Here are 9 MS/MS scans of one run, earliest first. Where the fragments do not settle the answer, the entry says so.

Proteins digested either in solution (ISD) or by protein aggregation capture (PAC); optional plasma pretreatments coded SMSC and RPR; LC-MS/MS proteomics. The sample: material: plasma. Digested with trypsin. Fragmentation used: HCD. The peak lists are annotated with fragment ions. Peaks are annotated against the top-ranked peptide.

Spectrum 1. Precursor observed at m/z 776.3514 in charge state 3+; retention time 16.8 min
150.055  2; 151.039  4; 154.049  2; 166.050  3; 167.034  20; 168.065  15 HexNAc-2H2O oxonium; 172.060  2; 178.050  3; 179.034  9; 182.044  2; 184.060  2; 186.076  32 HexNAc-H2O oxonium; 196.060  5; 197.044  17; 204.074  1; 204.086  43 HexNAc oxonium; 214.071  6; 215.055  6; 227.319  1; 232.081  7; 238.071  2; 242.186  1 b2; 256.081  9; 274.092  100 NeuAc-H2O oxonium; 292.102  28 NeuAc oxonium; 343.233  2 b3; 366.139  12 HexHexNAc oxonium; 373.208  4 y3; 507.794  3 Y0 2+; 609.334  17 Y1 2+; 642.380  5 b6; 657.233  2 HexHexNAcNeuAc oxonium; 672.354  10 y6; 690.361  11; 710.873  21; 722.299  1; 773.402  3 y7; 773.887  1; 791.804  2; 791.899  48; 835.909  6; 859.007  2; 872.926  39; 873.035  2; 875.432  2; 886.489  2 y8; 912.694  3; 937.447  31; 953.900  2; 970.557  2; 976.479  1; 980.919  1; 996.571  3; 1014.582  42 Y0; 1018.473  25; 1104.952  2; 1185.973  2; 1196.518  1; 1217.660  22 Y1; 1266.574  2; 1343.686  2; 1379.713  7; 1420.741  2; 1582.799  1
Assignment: KLTPTTPEK, carrying O-linked sugar of composition HexNAc2Hex2NeuAc2 (+1312.455 Da) at an undetermined site 90%

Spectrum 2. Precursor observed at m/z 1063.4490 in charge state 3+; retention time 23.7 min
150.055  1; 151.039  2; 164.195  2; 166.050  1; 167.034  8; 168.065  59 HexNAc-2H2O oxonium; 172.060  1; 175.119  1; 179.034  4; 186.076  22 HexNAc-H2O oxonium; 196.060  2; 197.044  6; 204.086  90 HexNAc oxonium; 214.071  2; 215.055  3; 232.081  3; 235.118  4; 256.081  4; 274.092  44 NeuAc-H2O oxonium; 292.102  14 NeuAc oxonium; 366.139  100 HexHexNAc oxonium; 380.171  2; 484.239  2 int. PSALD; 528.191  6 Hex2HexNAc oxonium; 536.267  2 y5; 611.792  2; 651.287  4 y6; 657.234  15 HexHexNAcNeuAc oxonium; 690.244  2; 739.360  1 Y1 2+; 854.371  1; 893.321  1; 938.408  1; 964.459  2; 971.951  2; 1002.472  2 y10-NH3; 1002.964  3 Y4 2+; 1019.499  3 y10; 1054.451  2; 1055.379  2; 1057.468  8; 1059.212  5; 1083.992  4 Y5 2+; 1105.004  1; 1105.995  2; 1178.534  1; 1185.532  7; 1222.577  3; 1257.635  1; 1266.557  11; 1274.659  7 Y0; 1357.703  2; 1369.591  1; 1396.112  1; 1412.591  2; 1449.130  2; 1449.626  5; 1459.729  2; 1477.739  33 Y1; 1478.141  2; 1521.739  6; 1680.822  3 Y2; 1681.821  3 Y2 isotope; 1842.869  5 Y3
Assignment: AAIPSALDTN[Glycan:HexNAc4Hex5NeuAc1]SSK 90%
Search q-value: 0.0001; Stretches of unproven order: A1-I3, P4-L7, T9-K13

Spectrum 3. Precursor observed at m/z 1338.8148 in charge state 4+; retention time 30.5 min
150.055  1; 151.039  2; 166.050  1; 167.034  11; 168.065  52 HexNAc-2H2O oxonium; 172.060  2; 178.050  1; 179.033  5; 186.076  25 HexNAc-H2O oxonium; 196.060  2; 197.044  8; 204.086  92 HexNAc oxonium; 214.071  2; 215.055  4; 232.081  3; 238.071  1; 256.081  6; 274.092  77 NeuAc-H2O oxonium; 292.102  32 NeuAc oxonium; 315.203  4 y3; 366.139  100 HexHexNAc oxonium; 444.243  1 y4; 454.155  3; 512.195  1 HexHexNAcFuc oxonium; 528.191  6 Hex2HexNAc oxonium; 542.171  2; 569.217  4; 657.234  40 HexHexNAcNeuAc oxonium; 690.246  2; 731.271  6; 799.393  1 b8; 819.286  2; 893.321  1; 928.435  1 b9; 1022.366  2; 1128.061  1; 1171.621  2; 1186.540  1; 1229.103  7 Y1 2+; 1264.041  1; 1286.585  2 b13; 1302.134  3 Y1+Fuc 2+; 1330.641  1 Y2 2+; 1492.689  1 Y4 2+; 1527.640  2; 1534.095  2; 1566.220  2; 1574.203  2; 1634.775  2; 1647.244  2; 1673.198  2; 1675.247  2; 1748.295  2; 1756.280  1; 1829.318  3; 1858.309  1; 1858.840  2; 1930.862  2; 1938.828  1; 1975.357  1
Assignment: ADGTVNQIEGEATPVNLTEPAK with an N-glycan of about 3098 Da, composition not settled 90%

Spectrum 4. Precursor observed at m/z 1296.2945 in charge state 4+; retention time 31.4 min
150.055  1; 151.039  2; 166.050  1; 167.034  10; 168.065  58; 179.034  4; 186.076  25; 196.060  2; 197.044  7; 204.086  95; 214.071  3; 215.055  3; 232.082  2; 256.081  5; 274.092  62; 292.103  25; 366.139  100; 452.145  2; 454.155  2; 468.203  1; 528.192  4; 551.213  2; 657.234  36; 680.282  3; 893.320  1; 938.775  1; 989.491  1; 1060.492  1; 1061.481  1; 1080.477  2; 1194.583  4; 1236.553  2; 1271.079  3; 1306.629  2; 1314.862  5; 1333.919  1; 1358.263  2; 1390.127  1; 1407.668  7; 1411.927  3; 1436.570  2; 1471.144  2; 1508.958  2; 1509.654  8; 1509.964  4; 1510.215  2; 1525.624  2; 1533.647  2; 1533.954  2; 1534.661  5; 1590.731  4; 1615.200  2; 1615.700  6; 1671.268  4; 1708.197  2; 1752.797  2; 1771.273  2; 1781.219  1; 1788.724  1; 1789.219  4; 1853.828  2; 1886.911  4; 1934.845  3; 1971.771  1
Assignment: unidentified

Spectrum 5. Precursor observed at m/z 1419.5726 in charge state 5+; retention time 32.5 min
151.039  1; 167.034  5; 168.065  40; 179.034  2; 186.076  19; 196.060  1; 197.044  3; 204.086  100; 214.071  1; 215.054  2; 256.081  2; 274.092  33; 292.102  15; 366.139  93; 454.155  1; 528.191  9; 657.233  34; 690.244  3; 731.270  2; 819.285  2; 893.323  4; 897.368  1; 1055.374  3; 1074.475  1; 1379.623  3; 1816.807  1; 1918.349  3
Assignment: unidentified

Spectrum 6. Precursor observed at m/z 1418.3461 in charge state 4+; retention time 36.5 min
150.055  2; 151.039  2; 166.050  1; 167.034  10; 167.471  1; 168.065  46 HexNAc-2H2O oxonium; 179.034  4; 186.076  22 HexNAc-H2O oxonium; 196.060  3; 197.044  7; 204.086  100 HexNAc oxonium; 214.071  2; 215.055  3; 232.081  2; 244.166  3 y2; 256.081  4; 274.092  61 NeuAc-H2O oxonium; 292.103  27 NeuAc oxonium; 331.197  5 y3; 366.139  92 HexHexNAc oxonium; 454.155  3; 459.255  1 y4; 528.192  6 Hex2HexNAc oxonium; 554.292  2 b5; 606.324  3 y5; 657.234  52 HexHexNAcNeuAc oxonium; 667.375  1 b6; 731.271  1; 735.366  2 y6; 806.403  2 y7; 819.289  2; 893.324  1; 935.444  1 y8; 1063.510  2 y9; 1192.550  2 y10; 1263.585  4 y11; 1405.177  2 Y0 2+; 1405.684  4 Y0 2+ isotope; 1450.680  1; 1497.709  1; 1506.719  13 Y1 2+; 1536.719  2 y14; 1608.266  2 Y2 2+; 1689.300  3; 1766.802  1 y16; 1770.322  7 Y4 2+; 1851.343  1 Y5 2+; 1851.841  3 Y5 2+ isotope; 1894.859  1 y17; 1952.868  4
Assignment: LPTQN[Glycan:HexNAc5Hex6NeuAc3]ITFQTESSVAEQEAEFQSPK 90%
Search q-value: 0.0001; Stretches of unproven order: L1-N5, T7-F8, T10-E11, S12-V14, P24-K25

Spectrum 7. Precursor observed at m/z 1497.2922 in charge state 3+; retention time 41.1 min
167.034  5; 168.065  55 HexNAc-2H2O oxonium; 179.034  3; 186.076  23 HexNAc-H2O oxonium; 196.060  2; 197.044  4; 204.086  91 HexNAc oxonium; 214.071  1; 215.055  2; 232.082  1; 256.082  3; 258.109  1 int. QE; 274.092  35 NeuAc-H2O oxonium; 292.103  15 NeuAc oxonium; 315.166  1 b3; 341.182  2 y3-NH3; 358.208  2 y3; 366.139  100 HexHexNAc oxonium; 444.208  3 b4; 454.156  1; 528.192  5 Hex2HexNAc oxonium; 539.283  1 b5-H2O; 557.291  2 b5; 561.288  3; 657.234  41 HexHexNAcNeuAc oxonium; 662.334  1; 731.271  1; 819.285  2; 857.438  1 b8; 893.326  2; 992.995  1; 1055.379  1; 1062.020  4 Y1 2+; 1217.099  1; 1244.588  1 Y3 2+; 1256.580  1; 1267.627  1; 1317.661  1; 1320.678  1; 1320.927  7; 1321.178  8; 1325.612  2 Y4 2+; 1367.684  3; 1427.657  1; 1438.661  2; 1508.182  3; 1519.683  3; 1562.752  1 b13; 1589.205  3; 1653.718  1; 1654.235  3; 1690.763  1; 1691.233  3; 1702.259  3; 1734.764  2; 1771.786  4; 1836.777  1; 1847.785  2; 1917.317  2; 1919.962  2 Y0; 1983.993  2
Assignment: SVQEIQATFFYFTPN[Glycan:HexNAc5Hex6NeuAc2]K 90%
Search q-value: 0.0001; Stretches of unproven order: S1-Q3, Q6-T8, F9-T13, P14-K16

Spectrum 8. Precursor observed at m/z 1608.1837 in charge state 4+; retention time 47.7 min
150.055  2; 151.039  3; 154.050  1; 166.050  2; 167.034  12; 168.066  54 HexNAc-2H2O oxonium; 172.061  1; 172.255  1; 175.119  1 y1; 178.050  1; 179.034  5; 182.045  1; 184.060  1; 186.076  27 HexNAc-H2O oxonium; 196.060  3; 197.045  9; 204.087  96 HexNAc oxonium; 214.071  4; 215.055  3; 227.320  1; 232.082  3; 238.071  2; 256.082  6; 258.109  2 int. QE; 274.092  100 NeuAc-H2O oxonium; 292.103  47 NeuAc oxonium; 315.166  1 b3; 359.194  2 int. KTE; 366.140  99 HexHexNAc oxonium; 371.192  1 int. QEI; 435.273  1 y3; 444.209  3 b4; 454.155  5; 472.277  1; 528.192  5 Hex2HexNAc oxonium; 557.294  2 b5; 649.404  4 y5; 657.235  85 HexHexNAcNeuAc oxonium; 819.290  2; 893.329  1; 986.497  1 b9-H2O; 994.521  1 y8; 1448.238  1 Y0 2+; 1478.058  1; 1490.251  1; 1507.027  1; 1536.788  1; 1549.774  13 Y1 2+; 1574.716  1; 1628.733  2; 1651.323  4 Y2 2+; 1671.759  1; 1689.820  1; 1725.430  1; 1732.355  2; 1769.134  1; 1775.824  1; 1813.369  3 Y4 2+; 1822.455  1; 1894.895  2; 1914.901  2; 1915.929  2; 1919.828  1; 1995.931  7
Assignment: SVQEIQATFFYFTPNKTEDTIFLR with an N-glycan of about 3534 Da, composition not settled 90%

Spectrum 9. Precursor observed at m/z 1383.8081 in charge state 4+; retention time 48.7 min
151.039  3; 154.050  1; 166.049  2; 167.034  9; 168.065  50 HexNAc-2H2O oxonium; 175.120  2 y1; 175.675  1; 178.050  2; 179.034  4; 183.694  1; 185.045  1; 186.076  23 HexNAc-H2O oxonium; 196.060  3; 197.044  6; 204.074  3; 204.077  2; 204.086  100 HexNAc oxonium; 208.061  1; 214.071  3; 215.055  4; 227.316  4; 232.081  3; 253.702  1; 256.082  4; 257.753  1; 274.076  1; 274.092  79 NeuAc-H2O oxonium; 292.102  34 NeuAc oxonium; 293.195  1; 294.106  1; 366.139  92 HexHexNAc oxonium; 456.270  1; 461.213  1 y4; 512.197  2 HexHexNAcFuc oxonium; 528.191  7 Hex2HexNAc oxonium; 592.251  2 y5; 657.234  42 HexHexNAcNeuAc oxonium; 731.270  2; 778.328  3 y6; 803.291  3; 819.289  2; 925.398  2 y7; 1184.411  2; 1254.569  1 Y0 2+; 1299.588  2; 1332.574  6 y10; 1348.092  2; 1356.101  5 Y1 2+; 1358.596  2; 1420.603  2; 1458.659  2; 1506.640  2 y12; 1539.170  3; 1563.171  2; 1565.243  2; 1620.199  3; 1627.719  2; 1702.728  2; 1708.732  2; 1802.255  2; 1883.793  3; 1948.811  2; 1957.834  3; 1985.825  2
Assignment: QLEEFLNQSSPFYFWMNGDR with an N-glycan of about 3024 Da, composition not settled 90%